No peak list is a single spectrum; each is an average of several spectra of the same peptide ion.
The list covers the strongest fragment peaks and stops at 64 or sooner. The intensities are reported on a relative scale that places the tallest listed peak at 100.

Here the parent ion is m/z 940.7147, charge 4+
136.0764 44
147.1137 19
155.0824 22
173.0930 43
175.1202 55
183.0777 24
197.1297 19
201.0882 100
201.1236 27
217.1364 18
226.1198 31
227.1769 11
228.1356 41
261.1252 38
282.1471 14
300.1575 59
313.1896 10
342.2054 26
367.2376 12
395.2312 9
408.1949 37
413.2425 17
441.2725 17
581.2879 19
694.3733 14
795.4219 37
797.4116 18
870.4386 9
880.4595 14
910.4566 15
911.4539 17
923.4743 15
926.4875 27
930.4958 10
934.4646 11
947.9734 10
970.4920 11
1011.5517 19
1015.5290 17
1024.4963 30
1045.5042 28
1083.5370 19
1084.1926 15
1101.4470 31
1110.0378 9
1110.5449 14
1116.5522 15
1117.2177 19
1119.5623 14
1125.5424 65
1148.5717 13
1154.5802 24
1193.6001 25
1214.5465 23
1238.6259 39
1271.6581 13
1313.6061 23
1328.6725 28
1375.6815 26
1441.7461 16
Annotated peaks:
175.1202  y1
581.2879  y5
694.3733  y6
795.4219  y7
910.4566  y8
1024.4963  y9
1125.5424  y10
1238.6259  y11
1375.6815  y12
797.4116  y14^2+
1110.0378  y20^2+
1083.5370  y29^3+
1116.5522  y30^3+
201.0882  b2
300.1575  b3
413.2425  b4
1011.5517  b9
1119.5623  b21^2+
183.0777  b2-H2O
282.1471  b3-H2O
395.2312  b4-H2O
1110.5449  b21-H2O^2+
173.0930  a2
226.1198  PQ internal
441.2725  LVDI internal
911.4539  y8 13C
Proposed peptides: {"EAVLVDIRDPQSFAMGHATQAFHLTNDTLGAFMR": "near certain"}
Mods: none; Monoisotopic mass: 3758.8297 Da; Bond coverage: 17 of 33

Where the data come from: Source species: Escherichia coli. Fragmentation method: HCD.